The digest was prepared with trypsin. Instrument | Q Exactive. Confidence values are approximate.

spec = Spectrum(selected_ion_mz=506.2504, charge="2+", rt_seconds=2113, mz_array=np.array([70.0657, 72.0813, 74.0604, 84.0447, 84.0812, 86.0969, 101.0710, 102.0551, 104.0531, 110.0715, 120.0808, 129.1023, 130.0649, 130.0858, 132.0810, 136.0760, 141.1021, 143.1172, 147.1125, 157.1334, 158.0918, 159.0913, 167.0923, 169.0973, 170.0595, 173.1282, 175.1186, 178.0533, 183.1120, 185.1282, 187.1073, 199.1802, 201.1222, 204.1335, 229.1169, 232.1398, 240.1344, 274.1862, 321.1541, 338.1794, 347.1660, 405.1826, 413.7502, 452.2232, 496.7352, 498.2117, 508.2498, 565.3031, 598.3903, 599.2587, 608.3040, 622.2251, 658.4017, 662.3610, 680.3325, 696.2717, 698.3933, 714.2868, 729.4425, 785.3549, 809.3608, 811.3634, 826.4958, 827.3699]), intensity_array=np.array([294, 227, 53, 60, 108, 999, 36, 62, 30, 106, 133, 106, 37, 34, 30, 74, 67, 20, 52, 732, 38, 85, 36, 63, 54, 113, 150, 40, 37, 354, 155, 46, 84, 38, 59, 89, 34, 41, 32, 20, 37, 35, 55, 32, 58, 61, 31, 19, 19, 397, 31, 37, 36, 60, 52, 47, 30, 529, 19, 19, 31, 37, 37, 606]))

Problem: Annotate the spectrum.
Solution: y1 at 175.1186, y2 at 338.1794, y3 at 498.2117, y4 at 599.2587, y5 at 714.2868, y6 at 827.3699, b2 at 185.1282, y1-NH3 at 158.0918, y2-NH3 at 321.1541, y5-H2O at 696.2717, y6-H2O at 809.3608, y6-H2O²⁺ at 405.1826, a2 at 157.1334, LD-CO internal at 201.1222, LD internal at 229.1169, Imm-T at 74.0604, Imm-L/I at 86.0969, Imm-Y at 136.0760

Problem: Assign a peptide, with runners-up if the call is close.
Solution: ALLDTC[+57.0215]YR
ID confidence: very high, 99%
Runners-up: none

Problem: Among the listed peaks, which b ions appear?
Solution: b2.

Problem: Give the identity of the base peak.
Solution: m/z 86.0969 is identified as Imm-L/I, representing the immonium ion of leucine or isoleucine.

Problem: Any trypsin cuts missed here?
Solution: None were missed.

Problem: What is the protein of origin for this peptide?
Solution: Thiamine ABC transporter periplasmic protein (RAM_41315, A0A9R0P5P1), residues 251 to 258.